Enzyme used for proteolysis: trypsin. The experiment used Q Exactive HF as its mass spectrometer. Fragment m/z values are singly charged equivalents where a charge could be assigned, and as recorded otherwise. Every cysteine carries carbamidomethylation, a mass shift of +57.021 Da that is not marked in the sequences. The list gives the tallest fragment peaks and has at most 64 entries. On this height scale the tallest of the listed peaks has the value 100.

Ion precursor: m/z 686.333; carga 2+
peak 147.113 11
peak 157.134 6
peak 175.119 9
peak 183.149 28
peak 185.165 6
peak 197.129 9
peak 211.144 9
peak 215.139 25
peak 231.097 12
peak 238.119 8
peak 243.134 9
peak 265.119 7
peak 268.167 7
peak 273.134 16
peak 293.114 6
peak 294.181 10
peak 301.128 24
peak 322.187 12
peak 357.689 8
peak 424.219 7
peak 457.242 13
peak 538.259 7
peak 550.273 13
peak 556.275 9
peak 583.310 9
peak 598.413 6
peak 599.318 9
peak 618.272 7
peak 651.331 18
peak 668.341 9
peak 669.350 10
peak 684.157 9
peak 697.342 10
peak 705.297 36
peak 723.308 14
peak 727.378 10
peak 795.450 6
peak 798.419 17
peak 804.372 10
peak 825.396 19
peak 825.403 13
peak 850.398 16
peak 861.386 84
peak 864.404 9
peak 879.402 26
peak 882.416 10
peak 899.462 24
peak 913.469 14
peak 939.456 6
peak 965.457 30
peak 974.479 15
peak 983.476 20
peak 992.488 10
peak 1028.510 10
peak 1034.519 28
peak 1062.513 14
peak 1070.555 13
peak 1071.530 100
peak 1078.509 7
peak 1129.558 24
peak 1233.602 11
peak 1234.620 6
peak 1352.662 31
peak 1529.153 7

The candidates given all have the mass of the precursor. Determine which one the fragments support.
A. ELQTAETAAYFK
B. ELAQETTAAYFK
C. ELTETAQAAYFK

Choose C, ELTETAQAAYFK.

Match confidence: 90%
What each peak is: {"147.113": "y1", "215.139": "a2", "243.134": "b2", "294.181": "y2", "457.242": "y3", "556.275": "y10-H2O++", "599.318": "y5", "727.378": "y6", "798.419": "y7", "899.462": "y8", "1028.510": "y9", "1078.509": "b10", "1129.558": "y10"}